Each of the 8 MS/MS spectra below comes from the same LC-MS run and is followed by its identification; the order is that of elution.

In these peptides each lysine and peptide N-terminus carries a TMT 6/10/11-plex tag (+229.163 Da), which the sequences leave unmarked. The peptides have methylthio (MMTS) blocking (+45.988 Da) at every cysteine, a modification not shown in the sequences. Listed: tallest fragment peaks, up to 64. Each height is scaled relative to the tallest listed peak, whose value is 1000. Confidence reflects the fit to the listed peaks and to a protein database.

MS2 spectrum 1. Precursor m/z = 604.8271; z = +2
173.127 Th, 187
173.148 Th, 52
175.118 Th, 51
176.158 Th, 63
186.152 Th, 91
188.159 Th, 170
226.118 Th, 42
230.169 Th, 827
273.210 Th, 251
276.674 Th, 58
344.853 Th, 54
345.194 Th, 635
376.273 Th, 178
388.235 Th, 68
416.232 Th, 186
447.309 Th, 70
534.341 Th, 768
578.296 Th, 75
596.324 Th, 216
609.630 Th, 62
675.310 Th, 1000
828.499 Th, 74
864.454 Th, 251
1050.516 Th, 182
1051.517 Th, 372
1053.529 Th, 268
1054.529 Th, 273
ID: DAGSDSAK (firm)
Elemental formula: C44[13C]8H87N11[15N]2O19 | Bonds covered: 5 of 7 | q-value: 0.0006 | Precursor neutral mass: 1207.640 Da
Labelled peaks:
mz,ion
230.169,intact tag
345.194,b1
376.273,y1
388.235,a2
416.232,b2
447.309,y2
534.341,y3
675.310,b5
864.454,y7

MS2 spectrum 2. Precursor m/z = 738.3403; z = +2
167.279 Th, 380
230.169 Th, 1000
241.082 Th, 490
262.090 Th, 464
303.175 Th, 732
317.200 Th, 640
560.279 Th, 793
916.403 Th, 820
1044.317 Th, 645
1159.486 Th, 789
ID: SPEEEDQEAGR (good)
Elemental formula: C56[13C]4H95N16[15N]O26 | Bonds covered: 3 of 10 | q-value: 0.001 | Precursor neutral mass: 1474.666 Da
Labelled peaks:
mz,ion
230.169,intact tag
303.175,y3
317.200,b1
560.279,y5
916.403,b6
1159.486,y10

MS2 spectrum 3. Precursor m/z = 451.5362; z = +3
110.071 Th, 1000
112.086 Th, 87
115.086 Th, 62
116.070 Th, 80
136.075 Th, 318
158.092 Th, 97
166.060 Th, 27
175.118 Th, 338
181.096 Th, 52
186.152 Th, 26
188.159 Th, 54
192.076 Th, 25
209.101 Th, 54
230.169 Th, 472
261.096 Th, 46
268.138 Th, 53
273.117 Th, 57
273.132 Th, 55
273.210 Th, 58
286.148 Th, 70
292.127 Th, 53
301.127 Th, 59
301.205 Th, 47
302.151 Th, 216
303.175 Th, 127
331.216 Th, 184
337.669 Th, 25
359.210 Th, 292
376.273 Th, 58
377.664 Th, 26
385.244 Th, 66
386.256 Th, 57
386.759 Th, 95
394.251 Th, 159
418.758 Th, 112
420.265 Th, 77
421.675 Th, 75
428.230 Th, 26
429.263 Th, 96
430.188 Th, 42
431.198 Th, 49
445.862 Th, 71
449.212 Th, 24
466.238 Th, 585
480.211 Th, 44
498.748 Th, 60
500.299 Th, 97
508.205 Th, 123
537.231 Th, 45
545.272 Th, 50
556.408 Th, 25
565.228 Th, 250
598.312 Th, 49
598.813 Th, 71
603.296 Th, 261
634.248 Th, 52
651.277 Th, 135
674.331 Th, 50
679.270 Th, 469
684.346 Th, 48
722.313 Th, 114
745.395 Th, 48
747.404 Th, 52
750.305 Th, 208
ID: ECGNAHYQR (firm)
Elemental formula: C52[13C]4H86N17[15N]O17S2 | Bonds covered: 8 of 8 | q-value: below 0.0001 | Precursor neutral mass: 1351.587 Da
Labelled peaks:
mz,ion
110.071,imm. H
112.086,imm. R-NH3
136.075,imm. Y
158.092,y1-NH3
175.118,y1
209.101,int. AH
230.169,intact tag
273.132,int. HY-CO
286.148,y2-NH3
292.127,int. YQ
301.127,int. HY
302.151,y4(2+)
303.175,y2
331.216,a1
337.669,y5(2+)
359.210,b1
445.862,parent-NH3(3+)
449.212,y3-NH3
466.238,y3
480.211,a2
508.205,b2
537.231,a3
565.228,b3
603.296,y4
651.277,a4
674.331,y5
679.270,b4
722.313,a5
750.305,b5

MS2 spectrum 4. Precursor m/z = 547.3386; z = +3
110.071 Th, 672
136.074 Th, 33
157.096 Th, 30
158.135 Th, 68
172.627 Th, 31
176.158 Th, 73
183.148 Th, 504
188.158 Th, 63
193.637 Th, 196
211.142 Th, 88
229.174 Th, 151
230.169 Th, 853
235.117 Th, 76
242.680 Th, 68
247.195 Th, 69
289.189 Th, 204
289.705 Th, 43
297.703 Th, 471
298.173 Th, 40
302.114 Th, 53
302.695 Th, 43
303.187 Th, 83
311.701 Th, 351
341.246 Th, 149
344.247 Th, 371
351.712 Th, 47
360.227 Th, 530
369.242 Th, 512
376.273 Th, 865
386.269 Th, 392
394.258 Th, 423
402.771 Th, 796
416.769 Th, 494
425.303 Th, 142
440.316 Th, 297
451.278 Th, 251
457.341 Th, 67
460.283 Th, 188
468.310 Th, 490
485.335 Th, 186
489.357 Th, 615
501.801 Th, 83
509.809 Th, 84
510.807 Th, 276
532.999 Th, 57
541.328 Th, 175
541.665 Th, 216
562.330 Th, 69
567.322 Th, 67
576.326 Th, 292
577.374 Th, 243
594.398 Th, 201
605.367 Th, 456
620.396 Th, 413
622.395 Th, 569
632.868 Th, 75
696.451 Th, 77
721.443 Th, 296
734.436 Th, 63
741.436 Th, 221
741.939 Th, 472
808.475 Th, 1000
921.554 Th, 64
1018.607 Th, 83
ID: RVHPISTMIK (firm)
Elemental formula: C68[13C]8H132N18[15N]2O17S | Bonds covered: 9 of 9 | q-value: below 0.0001 | Precursor neutral mass: 1638.994 Da
Labelled peaks:
mz,ion
110.071,imm. H
183.148,int. PI-CO
193.637,b1(2+)
211.142,int. PI
230.169,intact tag
235.117,int. HP
298.173,int. PIS
302.695,b3-H2O(2+)
303.187,b3-NH3(2+)
311.701,b3(2+)
351.712,b4-NH3(2+)
360.227,b4(2+)
376.273,y1
386.269,b1
416.769,b5(2+)
451.278,b6-H2O(2+)
457.341,a2
460.283,b6(2+)
468.310,b2-NH3
485.335,b2
489.357,y2
501.801,b7-H2O(2+)
509.809,y7(2+)
510.807,b7(2+)
541.328,parent-H2O(3+)
541.665,parent-NH3(3+)
567.322,b8-H2O(2+)
576.326,b8(2+)
594.398,a3
605.367,b3-NH3
620.396,y3
622.395,b3
632.868,b9(2+)
721.443,y4
808.475,y5
921.554,y6
1018.607,y7

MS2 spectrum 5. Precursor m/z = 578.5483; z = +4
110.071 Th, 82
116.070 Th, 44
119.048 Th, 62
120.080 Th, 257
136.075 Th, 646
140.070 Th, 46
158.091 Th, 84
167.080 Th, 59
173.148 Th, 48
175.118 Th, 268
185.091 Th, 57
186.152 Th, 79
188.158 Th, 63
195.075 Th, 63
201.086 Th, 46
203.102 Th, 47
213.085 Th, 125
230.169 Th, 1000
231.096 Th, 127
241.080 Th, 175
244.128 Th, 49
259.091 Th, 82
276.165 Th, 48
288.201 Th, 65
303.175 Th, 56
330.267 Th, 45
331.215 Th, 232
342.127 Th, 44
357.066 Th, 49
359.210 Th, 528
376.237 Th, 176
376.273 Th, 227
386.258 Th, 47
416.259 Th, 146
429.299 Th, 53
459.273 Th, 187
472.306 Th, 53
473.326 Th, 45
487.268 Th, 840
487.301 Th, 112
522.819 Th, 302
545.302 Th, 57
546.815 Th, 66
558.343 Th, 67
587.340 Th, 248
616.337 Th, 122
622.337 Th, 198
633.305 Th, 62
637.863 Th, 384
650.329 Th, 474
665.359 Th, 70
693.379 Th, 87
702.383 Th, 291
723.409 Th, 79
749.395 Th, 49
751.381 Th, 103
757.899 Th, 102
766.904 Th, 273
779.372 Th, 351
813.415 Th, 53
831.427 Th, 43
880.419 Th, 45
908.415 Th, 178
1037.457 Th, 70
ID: EQYEEETEAKAELQR (firm)
Elemental formula: C93[13C]8H161N23[15N]2O36 | Bonds covered: 14 of 14 | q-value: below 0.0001 | Precursor neutral mass: 2310.164 Da
Labelled peaks:
mz,ion
136.075,imm. Y
158.091,y1-NH3
175.118,y1
201.086,int. EA
203.102,int. ET-CO
213.085,int. ET-H2O
230.169,intact tag
231.096,int. ET
241.080,int. EE-H2O
259.091,int. EE
303.175,y2
331.215,a1
359.210,b1
416.259,y3
429.299,int. AK
459.273,a2
487.268,b2
487.301,y6(2+)
522.819,y7(2+)
545.302,y4
558.343,int. EAK
587.340,y8(2+)
616.337,y5
622.337,a3
633.305,b3-NH3
637.863,y9(2+)
650.329,b3
693.379,y10-H2O(2+)
702.383,y10(2+)
751.381,a4
757.899,y11-H2O(2+)
766.904,y11(2+)
779.372,b4
831.427,y12(2+)
880.419,a5
908.415,b5
1037.457,b6

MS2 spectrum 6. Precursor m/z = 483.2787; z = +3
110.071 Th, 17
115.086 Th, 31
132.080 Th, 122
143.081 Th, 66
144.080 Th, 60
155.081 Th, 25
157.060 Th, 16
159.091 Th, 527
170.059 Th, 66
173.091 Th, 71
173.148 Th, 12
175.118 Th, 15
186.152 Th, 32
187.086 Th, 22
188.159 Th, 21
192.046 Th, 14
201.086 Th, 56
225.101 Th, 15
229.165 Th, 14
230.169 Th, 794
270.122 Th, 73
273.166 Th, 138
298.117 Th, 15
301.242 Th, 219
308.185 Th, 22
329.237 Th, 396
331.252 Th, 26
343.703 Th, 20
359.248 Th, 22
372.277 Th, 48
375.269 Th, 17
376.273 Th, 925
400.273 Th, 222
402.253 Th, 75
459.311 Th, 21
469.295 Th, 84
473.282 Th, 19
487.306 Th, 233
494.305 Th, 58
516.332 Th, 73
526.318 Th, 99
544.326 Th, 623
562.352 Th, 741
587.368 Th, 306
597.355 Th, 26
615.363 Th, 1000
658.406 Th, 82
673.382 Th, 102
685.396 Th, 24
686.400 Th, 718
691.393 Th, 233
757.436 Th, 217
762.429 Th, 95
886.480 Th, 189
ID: VASGAAAEWK (firm)
Elemental formula: C60[13C]8H108N14[15N]2O18 | Bonds covered: 9 of 9 | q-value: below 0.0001 | Precursor neutral mass: 1446.814 Da
Labelled peaks:
mz,ion
115.086,int. AA-CO
143.081,int. AA
159.091,imm. W
173.091,int. AE-CO
201.086,int. AE
230.169,intact tag
273.166,y2-NH3(2+)
301.242,a1
329.237,b1
359.248,y1-NH3
372.277,a2
376.273,y1
400.273,b2
459.311,a3
469.295,b3-H2O
487.306,b3
516.332,a4
526.318,b4-H2O
544.326,b4
562.352,y2
587.368,a5
597.355,b5-H2O
615.363,b5
658.406,a6
673.382,y3-H2O
686.400,b6
691.393,y3
757.436,b7
762.429,y4
886.480,b8

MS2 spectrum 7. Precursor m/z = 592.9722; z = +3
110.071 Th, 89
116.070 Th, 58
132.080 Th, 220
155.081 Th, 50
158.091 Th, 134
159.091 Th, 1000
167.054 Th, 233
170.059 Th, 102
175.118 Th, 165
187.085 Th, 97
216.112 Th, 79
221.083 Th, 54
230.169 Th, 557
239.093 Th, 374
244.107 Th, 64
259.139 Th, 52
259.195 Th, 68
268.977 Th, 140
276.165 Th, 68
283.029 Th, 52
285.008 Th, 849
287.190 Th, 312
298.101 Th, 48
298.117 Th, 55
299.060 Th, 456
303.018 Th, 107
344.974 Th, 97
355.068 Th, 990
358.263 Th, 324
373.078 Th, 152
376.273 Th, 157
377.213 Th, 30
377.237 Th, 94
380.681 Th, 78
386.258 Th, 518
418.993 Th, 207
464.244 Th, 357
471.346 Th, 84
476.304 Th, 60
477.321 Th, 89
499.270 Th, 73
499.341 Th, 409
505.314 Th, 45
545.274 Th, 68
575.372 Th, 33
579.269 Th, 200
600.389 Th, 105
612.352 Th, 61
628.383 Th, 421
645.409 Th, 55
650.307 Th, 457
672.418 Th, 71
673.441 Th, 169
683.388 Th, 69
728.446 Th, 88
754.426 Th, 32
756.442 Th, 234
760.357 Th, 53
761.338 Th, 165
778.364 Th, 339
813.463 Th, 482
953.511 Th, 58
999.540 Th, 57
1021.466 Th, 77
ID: GVLEQGWQADSTTR (firm)
Elemental formula: C73[13C]4H122N21[15N]O26 | Bonds covered: 13 of 13 | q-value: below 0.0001 | Precursor neutral mass: 1775.895 Da
Labelled peaks:
mz,ion
158.091,y1-NH3
159.091,imm. W
175.118,y1
216.112,int. GW-CO
230.169,intact tag
244.107,int. GW
259.139,y2-NH3
259.195,a1
276.165,y2
287.190,b1
358.263,a2
377.213,y3
380.681,y7-H2O(2+)
386.258,b2
464.244,y4
471.346,a3
499.341,b3
579.269,y5
600.389,a4
628.383,b4
650.307,y6
728.446,a5
756.442,b5
760.357,y7-H2O
761.338,y7-NH3
778.364,y7
813.463,b6
999.540,b7
1021.466,y9

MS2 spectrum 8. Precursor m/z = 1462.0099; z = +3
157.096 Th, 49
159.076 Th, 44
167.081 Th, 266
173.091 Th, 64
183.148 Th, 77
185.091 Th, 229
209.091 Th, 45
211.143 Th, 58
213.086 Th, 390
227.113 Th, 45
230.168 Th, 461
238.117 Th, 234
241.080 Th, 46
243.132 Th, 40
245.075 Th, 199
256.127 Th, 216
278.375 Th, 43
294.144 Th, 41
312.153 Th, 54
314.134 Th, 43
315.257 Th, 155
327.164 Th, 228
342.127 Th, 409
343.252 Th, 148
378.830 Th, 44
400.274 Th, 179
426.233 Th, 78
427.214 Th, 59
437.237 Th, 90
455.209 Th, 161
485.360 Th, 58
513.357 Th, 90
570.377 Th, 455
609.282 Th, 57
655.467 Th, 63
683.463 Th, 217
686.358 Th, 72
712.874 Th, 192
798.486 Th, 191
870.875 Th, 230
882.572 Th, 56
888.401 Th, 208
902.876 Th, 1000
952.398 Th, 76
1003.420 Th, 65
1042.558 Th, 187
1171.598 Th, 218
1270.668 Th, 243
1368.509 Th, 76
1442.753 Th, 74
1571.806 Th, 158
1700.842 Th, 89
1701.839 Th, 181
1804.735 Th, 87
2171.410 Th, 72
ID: LGLGIDEDEVTAEEPSAAVPDEIPPLEGDEDASRM[Oxidation]EEVD (good)
Elemental formula: C181[13C]4H292N43[15N]O76S | Bonds covered: 15 of 38 | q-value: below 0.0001 | Precursor neutral mass: 4383.008 Da
Labelled peaks:
mz,ion
157.096,int. PS-CO
159.076,int. SA
167.081,int. PS-H2O
173.091,int. TA
183.148,int. IP-CO
185.091,int. PS
211.143,int. IP
213.086,int. PD
230.168,intact tag
238.117,int. PSA-H2O
243.132,int. EI
245.075,int. DE
256.127,int. PSA
312.153,int. VPD
314.134,int. EPS
315.257,a1
327.164,int. PSAA
342.127,int. PDE
343.252,b1
400.274,b2
426.233,int. PSAAV
437.237,int. EIPP
455.209,int. PDEI
485.360,a3
513.357,b3
570.377,b4
609.282,int. PPLEGD
655.467,a5
683.463,b5
798.486,b6
870.875,y16-CH4SO(2+)
888.401,y8-CH4SO
902.876,y16(2+)
952.398,y8
1003.420,y9-CH4SO
1042.558,b8
1171.598,b9
1270.668,b10
1368.509,y12
1442.753,b12
1571.806,b13
1700.842,b14
1701.839,b14 13C
1804.735,y16

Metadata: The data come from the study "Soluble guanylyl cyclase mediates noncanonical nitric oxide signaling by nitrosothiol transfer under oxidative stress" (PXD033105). The study's record names Mus musculus and Rattus norvegicus. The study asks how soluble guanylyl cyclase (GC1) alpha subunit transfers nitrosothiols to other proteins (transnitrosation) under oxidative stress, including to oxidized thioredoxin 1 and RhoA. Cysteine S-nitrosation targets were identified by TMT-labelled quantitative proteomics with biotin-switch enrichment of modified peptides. Proteins were cut into peptides with trypsin. Instrument of acquisition: Q Exactive HF.